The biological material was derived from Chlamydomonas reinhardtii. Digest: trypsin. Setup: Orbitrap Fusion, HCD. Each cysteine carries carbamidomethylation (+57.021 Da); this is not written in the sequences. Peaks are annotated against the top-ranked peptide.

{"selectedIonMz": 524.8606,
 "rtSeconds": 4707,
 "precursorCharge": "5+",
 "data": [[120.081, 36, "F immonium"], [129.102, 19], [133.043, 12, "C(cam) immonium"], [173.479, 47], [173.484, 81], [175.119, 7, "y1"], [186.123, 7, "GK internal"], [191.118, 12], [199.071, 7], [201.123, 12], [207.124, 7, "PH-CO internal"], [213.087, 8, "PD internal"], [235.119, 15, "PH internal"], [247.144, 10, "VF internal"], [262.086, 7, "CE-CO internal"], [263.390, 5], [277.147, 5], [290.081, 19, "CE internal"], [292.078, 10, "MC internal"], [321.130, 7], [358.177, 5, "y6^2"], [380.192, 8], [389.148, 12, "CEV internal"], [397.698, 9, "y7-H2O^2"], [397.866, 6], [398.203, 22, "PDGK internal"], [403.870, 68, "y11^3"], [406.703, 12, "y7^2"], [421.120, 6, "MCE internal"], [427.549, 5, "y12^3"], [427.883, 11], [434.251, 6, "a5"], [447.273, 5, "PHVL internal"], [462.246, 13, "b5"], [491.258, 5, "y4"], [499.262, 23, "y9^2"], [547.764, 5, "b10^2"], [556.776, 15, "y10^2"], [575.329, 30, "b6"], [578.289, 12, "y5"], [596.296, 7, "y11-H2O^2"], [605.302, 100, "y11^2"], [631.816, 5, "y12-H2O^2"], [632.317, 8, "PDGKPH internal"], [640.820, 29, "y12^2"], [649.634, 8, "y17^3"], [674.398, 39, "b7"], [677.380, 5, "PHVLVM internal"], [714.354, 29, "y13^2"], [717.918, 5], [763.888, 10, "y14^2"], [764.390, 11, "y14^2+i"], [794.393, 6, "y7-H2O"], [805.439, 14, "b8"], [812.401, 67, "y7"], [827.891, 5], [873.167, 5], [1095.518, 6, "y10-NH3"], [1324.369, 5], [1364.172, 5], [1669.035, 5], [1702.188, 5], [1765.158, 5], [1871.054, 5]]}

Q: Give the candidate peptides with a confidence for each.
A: GAPHVLVMCEVFAPDGKPHSTNTR - very strong, 99%

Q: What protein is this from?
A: Glutamine synthetase, chloroplastic (GLN2, Q42689), residues 110 to 133; it is shared, with other genes numbering 2.